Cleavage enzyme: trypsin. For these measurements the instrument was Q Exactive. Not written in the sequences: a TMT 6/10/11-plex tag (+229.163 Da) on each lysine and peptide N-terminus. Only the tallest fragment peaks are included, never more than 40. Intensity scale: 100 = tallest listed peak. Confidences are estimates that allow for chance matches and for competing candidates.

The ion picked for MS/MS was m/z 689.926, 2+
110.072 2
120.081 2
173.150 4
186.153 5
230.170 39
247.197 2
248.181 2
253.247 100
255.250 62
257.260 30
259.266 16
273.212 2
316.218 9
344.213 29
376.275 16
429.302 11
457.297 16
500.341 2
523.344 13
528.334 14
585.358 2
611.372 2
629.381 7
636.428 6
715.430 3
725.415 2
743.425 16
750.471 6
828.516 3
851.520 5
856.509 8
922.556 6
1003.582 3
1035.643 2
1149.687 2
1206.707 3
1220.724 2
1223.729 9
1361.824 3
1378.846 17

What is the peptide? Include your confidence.
NLATNLFK, probability 0.99

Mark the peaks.
120.081 -> imm F, 230.170 -> intact tag, 316.218 -> a1, 344.213 -> b1, 376.275 -> y1, 429.302 -> a2, 457.297 -> b2, 500.341 -> a3, 523.344 -> y2, 528.334 -> b3, 611.372 -> b4-H2O, 629.381 -> b4, 636.428 -> y3, 715.430 -> a5, 725.415 -> b5-H2O, 743.425 -> b5, 750.471 -> y4, 828.516 -> a6, 851.520 -> y5, 856.509 -> b6, 922.556 -> y6, 1003.582 -> b7, 1035.643 -> y7, 1378.846 -> precursor

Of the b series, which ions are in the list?
b1, b2, b3, b4, b5, b6 and b7.

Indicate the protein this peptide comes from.
60S ribosomal protein L7a (KIW84_035435, A0A9D4Y1A7, Pisum sativum), residues 85 to 92.

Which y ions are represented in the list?
y1, y2, y3, y4, y5, y6 and y7.

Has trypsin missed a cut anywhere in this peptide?
Missed sites: 0.